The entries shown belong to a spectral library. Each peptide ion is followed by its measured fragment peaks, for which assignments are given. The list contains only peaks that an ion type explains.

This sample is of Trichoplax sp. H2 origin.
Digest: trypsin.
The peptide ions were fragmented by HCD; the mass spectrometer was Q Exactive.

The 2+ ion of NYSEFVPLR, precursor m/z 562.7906
(250.118 1000) a2
(136.075 617) immonium Y
(847.465 577) y7
(385.255 342) y3
(86.097 291) immonium L/I
(631.393 274) y5
(278.113 248) b2
(120.081 241) immonium F
(217.081 239) int. SE
(760.434 215) y6
(175.119 136) y1
(368.228 109) y3-NH3
(484.325 102) y4
(261.087 86) b2-NH3
(189.087 86) int. SE-CO
(84.045 79) immonium E-H2O
(347.133 78) b3-H2O
(197.128 61) int. VP
(87.056 50) a1
(102.055 29) immonium E
(829.450 28) y7-H2O
(364.149 26) int. SEF
(199.072 21) int. SE-H2O
(742.424 18) y6-H2O
(365.144 17) b3
(496.758 15) y8-H2O++
Match confidence: high, 99%

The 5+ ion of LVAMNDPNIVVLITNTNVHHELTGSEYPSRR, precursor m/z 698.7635
(1049.501 1000) y18++
(737.697 834) y19+++
(855.392 642) b8
(775.392 633) y20+++
(998.980 495) y17++
(784.881 459) y13++
(666.653 394) y17+++ isotope
(1163.091 380) b21++
(968.481 376) b9
(808.417 364) y21+++
(1106.039 353) y19++
(325.185 312) int. PNI
(941.952 304) y16++
(666.320 291) y17+++
(716.348 283) y12++
(1040.998 281) y18-NH3++
(284.195 278) b3
(312.227 229) int. IVV
(628.641 225) y16+++ isotope
(891.432 215) y15++
(1067.545 186) b10
(834.406 185) y14++
(1162.585 182) y20++
(841.435 179) y22+++
(644.304 170) b6
(432.154 161) int. AMND
(424.253 154) int. PNIV
(339.686 146) y5++
(838.369 137) b8-NH3
(628.302 130) y16+++
(940.481 129) a9
(583.299 78) y10++
(1261.650 76) y22++
(327.128 72) int. NDP
Match confidence: high, 99%

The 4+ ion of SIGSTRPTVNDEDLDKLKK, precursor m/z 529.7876
(173.128 1000) a2
(639.341 243) y17+++
(201.123 204) b2
(147.113 107) y1
(183.112 78) b2-H2O
(699.380 78) b7
(171.112 69) int. IG
(600.312 53) y10-H2O++
(402.210 49) int. GSTR
(631.409 33) y5
(859.527 33) y7
(620.334 31) y16+++
(242.186 31) int. KL
(275.207 31) y2
(244.129 30) int. DK
(372.753 18) y6++
(388.291 18) y3
(988.561 17) y8
(516.386 17) y4
(744.495 15) y6
(671.383 14) a7
Match confidence: high, 99%

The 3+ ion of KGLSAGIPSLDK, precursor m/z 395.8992
(86.097 1000) immonium L/I
(70.066 196) immonium P
(84.081 126) immonium K-NH3
(129.102 96) y1-H2O
(147.113 72) y1
(280.158 64) y5++
(130.087 43) y1-NH3
(514.298 43) b6
(559.308 34) y5
(462.255 33) y4
(262.140 27) y2
(413.204 25) int. PSLD
(74.061 17) y1++
(129.066 11) int. AG
(375.225 10) y3
(141.102 10) b3-H2O++
Match confidence: high, 99%